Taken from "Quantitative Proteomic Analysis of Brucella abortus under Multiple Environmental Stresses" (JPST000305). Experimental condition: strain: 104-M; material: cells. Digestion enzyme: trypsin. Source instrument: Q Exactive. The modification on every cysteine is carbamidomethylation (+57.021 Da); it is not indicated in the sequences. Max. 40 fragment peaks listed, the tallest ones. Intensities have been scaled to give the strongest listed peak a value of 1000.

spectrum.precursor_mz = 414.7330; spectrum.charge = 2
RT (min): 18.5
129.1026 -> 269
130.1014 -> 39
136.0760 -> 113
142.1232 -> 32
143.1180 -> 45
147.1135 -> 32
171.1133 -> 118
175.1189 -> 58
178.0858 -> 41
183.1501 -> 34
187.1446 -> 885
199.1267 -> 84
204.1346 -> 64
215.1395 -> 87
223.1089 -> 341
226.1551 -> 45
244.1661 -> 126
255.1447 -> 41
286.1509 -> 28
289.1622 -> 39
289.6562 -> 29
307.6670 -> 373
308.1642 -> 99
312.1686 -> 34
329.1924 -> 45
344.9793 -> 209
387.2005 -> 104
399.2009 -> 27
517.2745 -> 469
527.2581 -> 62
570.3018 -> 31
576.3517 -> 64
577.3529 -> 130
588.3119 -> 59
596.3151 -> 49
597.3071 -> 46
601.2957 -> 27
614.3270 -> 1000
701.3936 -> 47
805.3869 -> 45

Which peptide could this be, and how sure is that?
TLPTSGPR (confidence 95%)

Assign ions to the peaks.
175.1189 is y1, 187.1446 is a2, 215.1395 is b2, 255.1447 is y2-NH3, 307.6670 is y6(2+), 312.1686 is y3-NH3, 329.1924 is y3, 399.2009 is y4-NH3, 517.2745 is y5, 596.3151 is y6-H2O, 614.3270 is y6

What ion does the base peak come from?
m/z: 614.3270 | Ion: y6 | Description: the last 6 residues (PTSGPR), charge 1+

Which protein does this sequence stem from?
Phosphoribosylformylglycinamidine synthase subunit PurL (purL, Q57DR8), residues 62 to 69.

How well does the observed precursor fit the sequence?
Theoretical m/z = 414.7323, thus error = +1.6 ppm.

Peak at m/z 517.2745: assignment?
The peak at m/z 517.2745 is the ion y5, which here means the last 5 residues (TSGPR), charge 1+.